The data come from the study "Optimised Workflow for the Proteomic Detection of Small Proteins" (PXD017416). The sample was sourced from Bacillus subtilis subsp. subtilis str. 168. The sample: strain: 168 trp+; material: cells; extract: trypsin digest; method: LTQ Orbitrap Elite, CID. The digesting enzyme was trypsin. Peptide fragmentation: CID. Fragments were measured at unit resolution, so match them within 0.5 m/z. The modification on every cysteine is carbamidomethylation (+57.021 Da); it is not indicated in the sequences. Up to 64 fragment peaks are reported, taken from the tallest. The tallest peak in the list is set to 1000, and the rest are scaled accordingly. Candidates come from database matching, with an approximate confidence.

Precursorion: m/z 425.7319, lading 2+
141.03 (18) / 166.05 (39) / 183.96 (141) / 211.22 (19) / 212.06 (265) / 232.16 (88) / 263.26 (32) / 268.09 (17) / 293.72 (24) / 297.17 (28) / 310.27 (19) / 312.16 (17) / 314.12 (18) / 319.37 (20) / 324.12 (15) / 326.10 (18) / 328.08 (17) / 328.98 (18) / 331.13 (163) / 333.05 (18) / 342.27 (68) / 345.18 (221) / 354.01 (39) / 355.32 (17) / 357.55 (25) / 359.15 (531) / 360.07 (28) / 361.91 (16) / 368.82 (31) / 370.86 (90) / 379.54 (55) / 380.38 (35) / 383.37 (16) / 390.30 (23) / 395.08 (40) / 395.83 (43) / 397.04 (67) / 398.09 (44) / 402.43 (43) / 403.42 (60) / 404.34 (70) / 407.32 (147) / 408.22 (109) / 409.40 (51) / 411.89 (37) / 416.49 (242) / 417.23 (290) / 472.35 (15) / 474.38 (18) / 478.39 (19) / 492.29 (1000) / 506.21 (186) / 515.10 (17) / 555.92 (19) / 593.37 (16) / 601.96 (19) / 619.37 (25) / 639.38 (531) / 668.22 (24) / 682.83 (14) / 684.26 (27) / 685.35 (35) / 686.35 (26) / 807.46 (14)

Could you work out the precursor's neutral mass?
First m/z − 1.00728, then × 2: 849.449 Da.

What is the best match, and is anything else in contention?
1) (+26.02)-NAFFIGR: 90%

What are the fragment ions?
y2 232.16
y3 345.18
y4 492.29
y5 639.38
b2 212.06
b3 359.15
b4 506.21
b5 619.37
b3-NH3 342.27
a2 183.96
a3 331.13
prec-H2O^2 416.49
b3 iso1 360.07

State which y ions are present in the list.
y2, y3, y4 and y5.

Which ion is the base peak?
The m/z 492.29 peak is y4, meaning the last 4 residues (FIGR), charge 1+.